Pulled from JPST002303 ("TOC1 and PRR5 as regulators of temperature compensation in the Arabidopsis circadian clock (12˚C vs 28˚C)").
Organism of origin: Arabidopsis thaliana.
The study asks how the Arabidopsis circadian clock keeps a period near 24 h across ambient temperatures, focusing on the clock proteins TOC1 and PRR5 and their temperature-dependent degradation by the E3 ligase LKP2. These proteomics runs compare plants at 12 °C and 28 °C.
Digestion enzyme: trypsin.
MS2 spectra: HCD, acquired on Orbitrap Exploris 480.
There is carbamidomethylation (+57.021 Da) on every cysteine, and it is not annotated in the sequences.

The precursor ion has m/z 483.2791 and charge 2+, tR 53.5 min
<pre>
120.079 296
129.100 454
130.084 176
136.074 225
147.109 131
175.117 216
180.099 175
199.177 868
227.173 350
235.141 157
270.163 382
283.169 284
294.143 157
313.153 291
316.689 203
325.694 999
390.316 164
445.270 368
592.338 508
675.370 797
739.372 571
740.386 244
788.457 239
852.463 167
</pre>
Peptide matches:
#1 ILM(+15.99)FGGLAK, high, 99%
PTMs: oxidation on M3
Formula: C45H76N10O11S
Error: +2.1 ppm
Share of listed intensity explained: 56%
Backbone bonds with an ion: 4 of 8
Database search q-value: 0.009
Precursor neutral mass: 964.544 Da
Peak assignments: 120.079 (imm F), 129.100 (y1-H2O), 130.084 (y1-NH3), 147.109 (y1), 199.177 (a2), 227.173 (b2), 445.270 (y5), 592.338 (y6), 675.370 (y7-CH4SO), 739.372 (y7), 788.457 (y8-CH4SO)